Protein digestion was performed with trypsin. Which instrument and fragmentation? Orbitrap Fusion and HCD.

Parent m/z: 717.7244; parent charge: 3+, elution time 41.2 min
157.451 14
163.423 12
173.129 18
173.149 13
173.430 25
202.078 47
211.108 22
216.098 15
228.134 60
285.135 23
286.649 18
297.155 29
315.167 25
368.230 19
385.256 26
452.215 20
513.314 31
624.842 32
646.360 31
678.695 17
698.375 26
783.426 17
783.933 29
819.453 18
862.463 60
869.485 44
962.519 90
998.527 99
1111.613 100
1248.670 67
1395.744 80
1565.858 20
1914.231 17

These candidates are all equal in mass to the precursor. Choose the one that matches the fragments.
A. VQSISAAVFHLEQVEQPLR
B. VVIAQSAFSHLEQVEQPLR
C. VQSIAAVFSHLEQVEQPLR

A; VQSISAAVFHLEQVEQPLR. Matches among the b and y ions: 15 for A, 7 for B and 11 for C.

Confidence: 99%
Peak assignments: y3 (385.26), y4 (513.31), y7 (869.49), y8 (998.53), y9 (1111.61), y10 (1248.67), y10^2+ (624.84), y11 (1395.74), y11^2+ (698.38), y13 (1565.86), y13^2+ (783.43), y15^2+ (862.46), y17^2+ (962.52), b2 (228.13), b3 (315.17), y3-NH3 (368.23), b2-NH3 (211.11), b3-H2O (297.16), internal QS (216.10), internal FH (285.14), y13^2+ iso1 (783.93)